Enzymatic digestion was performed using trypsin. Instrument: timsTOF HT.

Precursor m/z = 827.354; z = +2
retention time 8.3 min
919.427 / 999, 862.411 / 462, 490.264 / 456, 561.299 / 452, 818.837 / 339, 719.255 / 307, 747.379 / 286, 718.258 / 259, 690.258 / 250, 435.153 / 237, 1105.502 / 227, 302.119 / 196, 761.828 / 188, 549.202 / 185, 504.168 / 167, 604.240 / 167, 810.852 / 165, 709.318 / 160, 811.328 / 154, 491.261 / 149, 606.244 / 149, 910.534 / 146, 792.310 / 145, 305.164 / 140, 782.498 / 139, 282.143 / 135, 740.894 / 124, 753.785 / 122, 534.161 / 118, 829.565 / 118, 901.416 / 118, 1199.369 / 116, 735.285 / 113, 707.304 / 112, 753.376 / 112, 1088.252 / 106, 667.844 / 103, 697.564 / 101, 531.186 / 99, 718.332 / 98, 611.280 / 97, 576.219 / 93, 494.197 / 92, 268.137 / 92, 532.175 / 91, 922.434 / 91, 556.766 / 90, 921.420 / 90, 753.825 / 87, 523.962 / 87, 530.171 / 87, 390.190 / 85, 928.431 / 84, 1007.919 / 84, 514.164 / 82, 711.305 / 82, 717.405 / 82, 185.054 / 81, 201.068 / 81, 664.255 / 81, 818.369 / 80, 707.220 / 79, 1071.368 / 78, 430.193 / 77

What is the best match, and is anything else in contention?
MSTDNWGDWASVER
Estimated confidence: 99%

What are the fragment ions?
201.068  b2-H2O
302.119  b3-H2O
435.153  b4
490.264  y4
531.186  b5-H2O
532.175  b5-NH3
549.202  b5
561.299  y5
709.318  y12-H2O²⁺
718.258  b6-NH3
735.285  b6
747.379  y6
761.828  y13²⁺
792.310  b7
818.837  parent-NH3²⁺
862.411  y7
901.416  y8-H2O
919.427  y8
1105.502  y9

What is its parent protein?
Alpha-galactosidase (CHGG_10627, Q2GN27), residues 222 to 235.